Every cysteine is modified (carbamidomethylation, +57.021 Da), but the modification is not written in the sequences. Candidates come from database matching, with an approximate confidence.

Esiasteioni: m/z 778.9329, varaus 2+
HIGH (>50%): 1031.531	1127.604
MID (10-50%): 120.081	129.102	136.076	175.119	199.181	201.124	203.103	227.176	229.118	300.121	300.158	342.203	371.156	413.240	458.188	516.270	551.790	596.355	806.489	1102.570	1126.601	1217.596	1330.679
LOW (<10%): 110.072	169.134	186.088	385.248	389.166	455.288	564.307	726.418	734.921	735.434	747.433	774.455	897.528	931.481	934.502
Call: ILIDAPCSGLGTLAR - 0.45 / ILLDAPCSGLGTLAR - 0.45
The sequence fits with Ile and with Leu.
Precursor neutral mass: 1555.851 Da
Annotation for the first candidate: 175.119 (y(1)); 774.455 (y(8)); 1031.531 (y(10)); 516.270 (y(10)^2); 1102.570 (y(11)); 551.790 (y(11)^2); 1217.596 (y(12)); 1330.679 (y(13)); 227.176 (b(2)); 455.288 (b(4)); 199.181 (a(2)); 201.124 (internal ID-CO); 229.118 (internal ID); 300.158 (internal IDA); 342.203 (internal LID); 385.248 (internal LGTL); 413.240 (internal LIDA)

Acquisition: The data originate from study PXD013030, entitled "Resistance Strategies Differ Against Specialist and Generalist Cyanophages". Recorded for this sample: organism: Synechococcus; treatment: cyanophage infection. Cleavage enzyme: trypsin. Tandem mass spectra were obtained on Q Exactive by means of HCD fragmentation.